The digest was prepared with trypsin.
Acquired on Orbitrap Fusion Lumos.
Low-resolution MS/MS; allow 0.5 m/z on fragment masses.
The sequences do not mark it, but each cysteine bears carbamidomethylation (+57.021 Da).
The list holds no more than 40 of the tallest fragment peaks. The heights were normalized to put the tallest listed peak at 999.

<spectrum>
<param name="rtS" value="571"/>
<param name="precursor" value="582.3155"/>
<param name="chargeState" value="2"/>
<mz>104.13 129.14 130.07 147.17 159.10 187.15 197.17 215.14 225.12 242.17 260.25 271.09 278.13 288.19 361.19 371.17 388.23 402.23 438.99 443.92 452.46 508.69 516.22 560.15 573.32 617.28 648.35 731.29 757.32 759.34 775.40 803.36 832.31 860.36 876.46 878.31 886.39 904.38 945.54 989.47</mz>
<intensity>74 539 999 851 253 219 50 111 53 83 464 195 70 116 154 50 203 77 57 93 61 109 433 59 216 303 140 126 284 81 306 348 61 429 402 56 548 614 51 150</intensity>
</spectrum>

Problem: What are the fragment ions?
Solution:
m/z 147.17: y1 +K
m/z 260.25: y2 +L
m/z 361.19: y3 +T
m/z 648.35: y5 +TW
m/z 876.46: y7 +LD
m/z 438.99: y7++
m/z 288.19: b2 +MR
m/z 516.22: b4 +LD
m/z 617.28: b5 +T
m/z 803.36: b6 +W
m/z 402.23: b6++
m/z 904.38: b7 +T
m/z 129.14: y1-H2O
m/z 130.07: y1-NH3
m/z 242.17: y2-H2O
m/z 271.09: b2-NH3
m/z 886.39: b7-H2O
m/z 989.47: a8
m/z 573.32: precursor-H2O++
m/z 159.10: W immonium

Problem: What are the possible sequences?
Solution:
1) MRLDTWTLK: 99%

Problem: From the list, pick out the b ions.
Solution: b2, b4, b5, b6 and b7.